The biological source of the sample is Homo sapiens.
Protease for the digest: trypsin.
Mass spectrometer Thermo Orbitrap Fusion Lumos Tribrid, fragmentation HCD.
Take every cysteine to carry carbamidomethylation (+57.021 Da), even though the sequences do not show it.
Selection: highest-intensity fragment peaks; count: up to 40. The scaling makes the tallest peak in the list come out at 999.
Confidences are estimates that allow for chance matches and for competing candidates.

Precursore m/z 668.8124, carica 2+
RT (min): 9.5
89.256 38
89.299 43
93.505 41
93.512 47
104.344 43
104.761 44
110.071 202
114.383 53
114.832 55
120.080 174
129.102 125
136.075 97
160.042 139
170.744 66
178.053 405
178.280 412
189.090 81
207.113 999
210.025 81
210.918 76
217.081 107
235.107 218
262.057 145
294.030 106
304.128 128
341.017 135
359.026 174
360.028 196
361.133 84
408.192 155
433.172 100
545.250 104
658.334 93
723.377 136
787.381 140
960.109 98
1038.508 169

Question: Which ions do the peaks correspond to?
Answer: 408.192 (y3); 545.250 (y4); 658.334 (y5); 787.381 (y6); 235.107 (b2); 129.102 (y1-H2O); 723.377 (y6-CH4SO); 304.128 (b3-H2O); 433.172 (b4-H2O); 207.113 (a2); 217.081 (internal SE); 110.071 (Imm-H); 120.080 (Imm-F)

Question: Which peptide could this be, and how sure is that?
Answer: SFSEVELHNM[Oxidation]K
Est. probability: 99%

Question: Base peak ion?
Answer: For m/z 207.113, the assignment is a2: the first 2 residues (SF), charge 1+, minus CO.

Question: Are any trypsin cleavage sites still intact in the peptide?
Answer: Missed cleavages: none.

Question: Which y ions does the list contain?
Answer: y3, y4, y5 and y6.